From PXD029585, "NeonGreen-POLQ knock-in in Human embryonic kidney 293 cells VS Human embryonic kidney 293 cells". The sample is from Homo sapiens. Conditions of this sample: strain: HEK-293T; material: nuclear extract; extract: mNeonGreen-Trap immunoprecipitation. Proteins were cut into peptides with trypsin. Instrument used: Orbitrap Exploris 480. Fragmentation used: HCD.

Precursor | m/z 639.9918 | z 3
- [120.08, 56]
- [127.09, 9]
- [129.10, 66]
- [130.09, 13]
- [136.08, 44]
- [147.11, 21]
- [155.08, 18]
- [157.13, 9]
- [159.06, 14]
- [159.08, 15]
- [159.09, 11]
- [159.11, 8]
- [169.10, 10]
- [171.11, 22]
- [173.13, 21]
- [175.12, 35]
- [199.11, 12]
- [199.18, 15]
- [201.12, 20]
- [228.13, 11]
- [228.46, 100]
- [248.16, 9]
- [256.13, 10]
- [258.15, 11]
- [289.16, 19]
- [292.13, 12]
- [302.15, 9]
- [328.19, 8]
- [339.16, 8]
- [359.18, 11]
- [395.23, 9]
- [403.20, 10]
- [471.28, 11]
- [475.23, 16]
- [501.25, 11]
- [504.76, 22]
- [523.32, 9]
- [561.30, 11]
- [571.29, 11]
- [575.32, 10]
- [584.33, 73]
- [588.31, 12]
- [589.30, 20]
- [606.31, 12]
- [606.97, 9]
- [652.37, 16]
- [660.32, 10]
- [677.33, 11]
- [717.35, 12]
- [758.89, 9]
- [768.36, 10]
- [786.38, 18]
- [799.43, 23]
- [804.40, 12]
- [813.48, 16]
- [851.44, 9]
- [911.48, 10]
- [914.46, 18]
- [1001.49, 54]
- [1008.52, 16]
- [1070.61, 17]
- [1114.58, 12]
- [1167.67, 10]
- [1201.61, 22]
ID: TPGFSVQSISDFEKFTK
How sure: 99%
Modified residues: none | Calculated mass: 1916.9520 Da | Precursor mass error: +0.8 ppm | Matched intensity: 43% | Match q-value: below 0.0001 | Protein match: Protein AATF (AATF, Q9NY61) | Position in protein: 146-162 | Order not shown by the fragments: S5-V6
Identified fragments:
120.08,imm(F)
129.10,y1-H2O
130.09,y1-NH3
147.11,y1
171.11,a2
199.11,b2
228.13,a3
248.16,y2
256.13,b3
292.13,int GFS
302.15,int PGF
395.23,y3
403.20,b4
501.25,y8++
523.32,y4
561.30,a6
571.29,b6-H2O
589.30,b6
606.31,y16+++
652.37,y5
717.35,b7
786.38,b8-H2O
799.43,y6
914.46,y7
1001.49,y8
1114.58,y9
1201.61,y10